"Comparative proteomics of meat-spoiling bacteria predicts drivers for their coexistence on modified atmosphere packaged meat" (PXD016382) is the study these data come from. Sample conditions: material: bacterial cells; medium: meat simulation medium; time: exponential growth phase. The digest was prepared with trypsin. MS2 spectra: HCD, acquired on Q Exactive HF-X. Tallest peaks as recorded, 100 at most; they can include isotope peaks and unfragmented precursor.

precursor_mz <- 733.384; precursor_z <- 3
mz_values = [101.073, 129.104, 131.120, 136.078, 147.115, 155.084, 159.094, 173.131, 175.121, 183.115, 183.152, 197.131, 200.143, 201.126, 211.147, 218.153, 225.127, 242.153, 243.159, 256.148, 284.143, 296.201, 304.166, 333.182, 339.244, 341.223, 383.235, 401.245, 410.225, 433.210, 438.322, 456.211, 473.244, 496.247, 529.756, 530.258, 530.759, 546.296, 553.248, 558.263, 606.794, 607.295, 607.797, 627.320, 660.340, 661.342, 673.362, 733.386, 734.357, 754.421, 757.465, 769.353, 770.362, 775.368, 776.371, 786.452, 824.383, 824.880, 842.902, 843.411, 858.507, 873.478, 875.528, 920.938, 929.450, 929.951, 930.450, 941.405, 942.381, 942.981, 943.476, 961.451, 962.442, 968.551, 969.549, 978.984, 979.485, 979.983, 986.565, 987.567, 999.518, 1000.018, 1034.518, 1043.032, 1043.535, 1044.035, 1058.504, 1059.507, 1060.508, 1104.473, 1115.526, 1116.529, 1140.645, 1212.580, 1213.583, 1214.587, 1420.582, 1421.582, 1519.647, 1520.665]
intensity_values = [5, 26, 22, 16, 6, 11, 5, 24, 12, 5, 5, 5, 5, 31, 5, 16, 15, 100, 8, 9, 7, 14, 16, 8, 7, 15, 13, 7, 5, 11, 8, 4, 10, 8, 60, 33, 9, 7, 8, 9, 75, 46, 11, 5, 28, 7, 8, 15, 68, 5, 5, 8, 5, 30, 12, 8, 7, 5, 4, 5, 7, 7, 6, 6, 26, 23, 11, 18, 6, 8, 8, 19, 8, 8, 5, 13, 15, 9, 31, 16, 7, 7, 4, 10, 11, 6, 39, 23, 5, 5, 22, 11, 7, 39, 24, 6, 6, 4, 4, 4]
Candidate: ISLSIKDTQPGPWDNIEER - confident
Chemical formula: C96H152N26O33 | Monoisotopic mass: 2197.1015 Da | Residues whose order the peaks leave open: L3-S4, I5-T8
Peak annotations: 101.073 = immonium Q, 155.084 = int PG, 159.094 = immonium W, 173.131 = a2+, 175.121 = y1+, 183.115 = b2-H2O+, 201.126 = b2+, 256.148 = int PW-CO, 284.143 = int PW, 296.201 = b3-H2O+, 304.166 = y2+, 383.235 = b4-H2O+, 401.245 = b4+, 433.210 = y3+, 473.244 = int KDTQ, 529.756 = y8++, 530.258 = y8++ iso1, 530.759 = y8++ iso2, 546.296 = y4+, 553.248 = int PGPWD, 558.263 = y9++, 606.794 = y10++, 607.295 = y10++ iso1, 607.797 = y10++ iso2, 660.340 = y5+, 661.342 = y5+ iso1, 733.386 = p+++, 775.368 = y6+, 776.371 = y6+ iso1, 858.507 = b8+, 961.451 = y7+, 968.551 = b9-H2O+, 969.549 = b9-H2O+ iso1, 986.565 = b9+, 987.567 = b9+ iso1, 999.518 = y17++, 1000.018 = y17++ iso1, 1034.518 = y18-NH3++, 1043.032 = y18++, 1043.535 = y18++ iso1, 1044.035 = y18++ iso2, 1058.504 = y8+, 1059.507 = y8+ iso1, 1060.508 = y8+ iso2, 1115.526 = y9+, 1116.529 = y9+ iso1, 1140.645 = b11+, 1212.580 = y10+, 1213.583 = y10+ iso1, 1214.587 = y10+ iso2